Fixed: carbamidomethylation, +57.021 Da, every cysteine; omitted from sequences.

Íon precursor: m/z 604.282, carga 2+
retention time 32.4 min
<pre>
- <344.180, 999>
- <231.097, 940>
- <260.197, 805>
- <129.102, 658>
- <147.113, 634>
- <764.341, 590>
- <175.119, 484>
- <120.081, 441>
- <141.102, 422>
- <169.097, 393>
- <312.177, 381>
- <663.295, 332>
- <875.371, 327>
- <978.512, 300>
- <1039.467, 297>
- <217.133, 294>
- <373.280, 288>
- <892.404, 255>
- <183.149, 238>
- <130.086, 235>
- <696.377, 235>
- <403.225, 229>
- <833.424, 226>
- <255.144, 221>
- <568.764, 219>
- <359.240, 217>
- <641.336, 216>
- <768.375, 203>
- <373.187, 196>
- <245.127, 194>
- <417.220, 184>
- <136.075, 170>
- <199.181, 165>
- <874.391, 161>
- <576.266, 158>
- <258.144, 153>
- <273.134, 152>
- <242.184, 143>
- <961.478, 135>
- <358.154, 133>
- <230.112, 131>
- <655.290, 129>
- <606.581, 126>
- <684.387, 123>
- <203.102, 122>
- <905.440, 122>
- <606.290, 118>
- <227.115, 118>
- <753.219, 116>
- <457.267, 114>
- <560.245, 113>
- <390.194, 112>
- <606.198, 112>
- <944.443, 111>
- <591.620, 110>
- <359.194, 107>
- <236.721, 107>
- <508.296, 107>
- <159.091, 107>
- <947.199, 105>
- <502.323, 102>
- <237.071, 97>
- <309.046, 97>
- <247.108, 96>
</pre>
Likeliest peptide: APFQTSGENEK (very high)
Elemental formula: C51H78N14O20; Calculated mass: 1206.5517 Da; Matched intensity: 36%; Protein match: Protein phosphatase 1 regulatory subunit 15B (PPP1R15B, Q5SWA1); Residues: 573-583; Organism: Homo sapiens; Residues whose order the peaks leave open: G7-E8, N9-E10
Matched peaks:
| m/z | ion |
|---|---|
| 120.081 | Imm-F |
| 129.102 | y1-H2O |
| 130.086 | y1-NH3 |
| 141.102 | a2 |
| 147.113 | y1 |
| 169.097 | b2 |
| 258.144 | y2-H2O |
| 373.187 | int(PFQ) |
| 390.194 | y3 |
| 560.245 | y10-NH3^2 |
| 568.764 | y10^2 |
| 576.266 | y5 |
| 663.295 | y6 |
| 764.341 | y7 |
| 874.391 | y8-H2O |
| 875.371 | y8-NH3 |
| 892.404 | y8 |
| 1039.467 | y9 |

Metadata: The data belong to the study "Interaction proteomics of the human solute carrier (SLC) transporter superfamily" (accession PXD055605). The sample was obtained from Homo sapiens. Digestion: trypsin. The measurements used Q Exactive as the mass spectrometer and HCD for fragmentation.